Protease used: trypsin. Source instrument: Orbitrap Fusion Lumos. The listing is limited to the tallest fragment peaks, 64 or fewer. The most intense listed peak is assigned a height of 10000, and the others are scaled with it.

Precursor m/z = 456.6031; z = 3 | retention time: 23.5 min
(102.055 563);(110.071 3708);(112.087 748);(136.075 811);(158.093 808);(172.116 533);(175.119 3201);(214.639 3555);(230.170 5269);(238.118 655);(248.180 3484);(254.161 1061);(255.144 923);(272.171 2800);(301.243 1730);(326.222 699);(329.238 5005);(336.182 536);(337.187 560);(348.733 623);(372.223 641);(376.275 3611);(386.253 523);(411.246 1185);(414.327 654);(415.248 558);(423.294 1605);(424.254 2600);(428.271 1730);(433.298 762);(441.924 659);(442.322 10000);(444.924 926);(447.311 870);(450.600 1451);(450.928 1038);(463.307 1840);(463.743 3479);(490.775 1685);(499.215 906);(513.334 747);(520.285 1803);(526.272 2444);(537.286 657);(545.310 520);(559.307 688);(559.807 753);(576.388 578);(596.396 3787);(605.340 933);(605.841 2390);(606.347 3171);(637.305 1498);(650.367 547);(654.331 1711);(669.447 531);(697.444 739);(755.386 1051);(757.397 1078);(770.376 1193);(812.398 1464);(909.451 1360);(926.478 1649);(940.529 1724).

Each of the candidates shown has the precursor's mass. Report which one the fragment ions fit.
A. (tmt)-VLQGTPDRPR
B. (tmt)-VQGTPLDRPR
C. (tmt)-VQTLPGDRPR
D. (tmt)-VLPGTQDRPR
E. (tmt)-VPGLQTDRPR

Option D: (tmt)-VLPGTQDRPR. Matched b and y ions stand at 10 for A, 7 for B, 7 for C, 13 for D and 8 for E.

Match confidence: 0.99
Identified fragments: 112.09: imm. R-NH3; 158.09: y1-NH3; 175.12: y1; 214.64: y3²⁺; 230.17: intact tag; 254.16: y2-H2O; 255.14: y2-NH3; 272.17: y2; 301.24: a1; 329.24: b1; 336.18: y5²⁺; 411.25: y3-NH3; 414.33: a2; 428.27: y3; 442.32: b2; 450.60: prec-H2O³⁺; 450.93: prec-NH3³⁺; 463.74: y8²⁺; 499.22: internal PGTQD; 520.29: y9²⁺; 526.27: y4-NH3; 596.40: b4; 654.33: y5-NH3; 669.45: a5; 697.44: b5; 812.40: y7-NH3; 909.45: y8-NH3; 926.48: y8; 940.53: b7